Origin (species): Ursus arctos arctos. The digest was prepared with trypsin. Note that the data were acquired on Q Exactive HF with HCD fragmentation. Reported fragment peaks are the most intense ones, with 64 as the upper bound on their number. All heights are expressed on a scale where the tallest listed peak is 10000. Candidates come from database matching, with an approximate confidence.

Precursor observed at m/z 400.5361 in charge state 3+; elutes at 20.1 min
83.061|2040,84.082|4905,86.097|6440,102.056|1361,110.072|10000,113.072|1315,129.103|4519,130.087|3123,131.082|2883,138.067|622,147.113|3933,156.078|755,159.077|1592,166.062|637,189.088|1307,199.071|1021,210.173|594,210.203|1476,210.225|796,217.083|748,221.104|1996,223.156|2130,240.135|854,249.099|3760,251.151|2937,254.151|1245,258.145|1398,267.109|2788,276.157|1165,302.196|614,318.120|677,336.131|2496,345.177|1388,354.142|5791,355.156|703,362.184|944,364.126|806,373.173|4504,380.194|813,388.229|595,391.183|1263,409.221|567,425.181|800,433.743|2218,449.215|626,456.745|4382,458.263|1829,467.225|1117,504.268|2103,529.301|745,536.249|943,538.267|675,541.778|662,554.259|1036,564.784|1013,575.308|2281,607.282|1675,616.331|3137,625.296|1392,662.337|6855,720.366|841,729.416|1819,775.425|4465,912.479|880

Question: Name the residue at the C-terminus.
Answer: Lysine (K).

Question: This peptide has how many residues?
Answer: Peptide length = 11 residues.

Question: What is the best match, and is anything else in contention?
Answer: {"ASEHLSALS(+27.99)EK": "90%"}

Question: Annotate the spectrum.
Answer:
84.082	imm. K-NH3
86.097	imm. L/I
102.056	imm. E
110.072	imm. H
129.103	y(1)-H2O
130.087	y(1)-NH3
131.082	a(2)
147.113	y(1)
159.077	b(2)
189.088	int(SE-CO)
199.071	int(SE-H2O)
217.083	int(SE)
223.156	int(HL-CO)
249.099	int(EH-H2O)
251.151	int(HL)
258.145	y(2)-H2O
267.109	int(EH)
276.157	y(2)
336.131	int(SEH-H2O)
354.142	int(SEH)
362.184	int(EHL-H2O)
373.173	y(3)-H2O
380.194	int(EHL)
391.183	y(3)
409.221	int(HLSA)
425.181	b(4)
456.745	y(8)^2
467.225	int(SEHL)
504.268	y(4)
538.267	b(5)
564.784	y(10)^2
575.308	y(5)
607.282	b(6)-H2O
625.296	b(6)
662.337	y(6)
775.425	y(7)
912.479	y(8)

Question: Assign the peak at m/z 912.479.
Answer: m/z 912.479 is labelled y(8), which refers to the last 8 residues (HLSALSEK), charge 1+.